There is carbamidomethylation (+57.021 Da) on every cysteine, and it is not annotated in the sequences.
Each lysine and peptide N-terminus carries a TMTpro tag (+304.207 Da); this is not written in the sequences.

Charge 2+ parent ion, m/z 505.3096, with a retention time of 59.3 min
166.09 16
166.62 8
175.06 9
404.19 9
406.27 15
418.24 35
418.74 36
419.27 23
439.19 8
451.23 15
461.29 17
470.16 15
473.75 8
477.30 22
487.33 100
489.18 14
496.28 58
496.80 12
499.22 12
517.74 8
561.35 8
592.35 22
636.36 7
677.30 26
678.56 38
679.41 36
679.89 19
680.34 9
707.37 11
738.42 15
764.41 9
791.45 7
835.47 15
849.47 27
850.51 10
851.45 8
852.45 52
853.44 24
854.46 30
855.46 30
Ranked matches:
#1 IAFAGAR, 98%
Mods: only the fixed ones | Molecular formula: C40[13C]7H77N11[15N]2O11 | Error: +0.5 ppm | Backbone bonds with an ion: 6 of 6 | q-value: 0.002 | From protein: Phenazine biosynthesis protein PhzF like (KY5_2291, A0A291Q6G4) | Species: Streptomyces formicae | Measured neutral mass: 1008.605 Da
Explained peaks: 175.06 is y1; 418.24 is b1; 461.29 is a2; 489.18 is b2; 496.28 is prec-H2O^2; 592.35 is y6; 636.36 is b3; 707.37 is b4; 764.41 is b5; 835.47 is b6

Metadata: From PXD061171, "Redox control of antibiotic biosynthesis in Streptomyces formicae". Sample species: Streptomyces formicae. Conditions of this sample: material: whole-cell biomass; medium: SFM agar; time: 5 days growth. The digesting enzyme was trypsin. Mass spectrometer Orbitrap Eclipse, fragmentation CID. Low-resolution MS/MS; allow 0.5 m/z on fragment masses.